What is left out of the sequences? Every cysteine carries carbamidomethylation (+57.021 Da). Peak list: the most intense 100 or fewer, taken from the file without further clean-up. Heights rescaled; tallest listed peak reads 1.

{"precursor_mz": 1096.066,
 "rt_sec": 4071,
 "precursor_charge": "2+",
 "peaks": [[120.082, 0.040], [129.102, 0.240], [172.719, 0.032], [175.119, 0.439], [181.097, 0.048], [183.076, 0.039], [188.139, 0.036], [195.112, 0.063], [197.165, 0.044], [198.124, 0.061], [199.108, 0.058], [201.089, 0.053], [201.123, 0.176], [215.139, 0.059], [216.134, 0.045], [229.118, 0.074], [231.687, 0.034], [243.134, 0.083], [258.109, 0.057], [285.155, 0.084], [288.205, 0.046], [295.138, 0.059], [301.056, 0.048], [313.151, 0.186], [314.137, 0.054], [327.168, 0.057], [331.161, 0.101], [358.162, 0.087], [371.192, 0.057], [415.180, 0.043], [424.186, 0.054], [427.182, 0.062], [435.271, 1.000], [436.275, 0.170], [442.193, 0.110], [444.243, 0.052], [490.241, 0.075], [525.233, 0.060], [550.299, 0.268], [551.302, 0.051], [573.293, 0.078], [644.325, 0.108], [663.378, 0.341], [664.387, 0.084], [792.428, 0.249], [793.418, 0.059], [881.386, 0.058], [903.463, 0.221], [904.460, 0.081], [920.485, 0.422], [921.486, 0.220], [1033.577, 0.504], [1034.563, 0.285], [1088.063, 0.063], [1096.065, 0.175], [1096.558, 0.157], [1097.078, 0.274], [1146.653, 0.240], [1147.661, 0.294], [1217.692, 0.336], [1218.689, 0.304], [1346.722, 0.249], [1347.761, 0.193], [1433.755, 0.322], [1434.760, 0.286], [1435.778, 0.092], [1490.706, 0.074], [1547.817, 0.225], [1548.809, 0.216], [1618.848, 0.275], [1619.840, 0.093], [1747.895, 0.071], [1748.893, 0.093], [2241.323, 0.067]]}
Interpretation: KSDLEANSEALIQEIDFLR - firm, 99%
Modified residues: none
Bond coverage: 17 of 18
Residues whose order the peaks leave open: K1-S2
Fragment ions: immonium F 120.082 | y1 175.119 | int EA-H2O 183.076 | a2 188.139 | b2-H2O 198.124 | b2-NH3 199.108 | int EA 201.089 | int DL-CO 201.123 | int LE-CO 215.139 | b2 216.134 | int DL 229.118 | int LE 243.134 | int QE 258.109 | y2 288.205 | b3-H2O 313.151 | b3-NH3 314.137 | b3 331.161 | int DLE 358.162 | int IQE 371.192 | y3 435.271 | y3 isotope 436.275 | b4 444.243 | y4 550.299 | y4 isotope 551.302 | b5 573.293 | b6 644.325 | y5 663.378 | y5 isotope 664.387 | y6 792.428 | y7-NH3 903.463 | y7-NH3 isotope 904.460 | y7 920.485 | y7 isotope 921.486 | y8 1033.577 | precursor++ 1096.065 | precursor++ isotope 1096.558 | y9 1146.653 | y9 isotope 1147.661 | y10 1217.692 | y10 isotope 1218.689 | y11 1346.722 | y12 1433.755 | y12 isotope 1434.760 | y13 1547.817 | y13 isotope 1548.809 | y14 1618.848 | y14 isotope 1619.840 | y15 1747.895 | y15 isotope 1748.893

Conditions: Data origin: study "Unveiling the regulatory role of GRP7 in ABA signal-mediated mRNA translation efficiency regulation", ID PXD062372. The sample originates from Arabidopsis thaliana. Enzymatic digestion was performed using trypsin. Peptide fragmentation: HCD.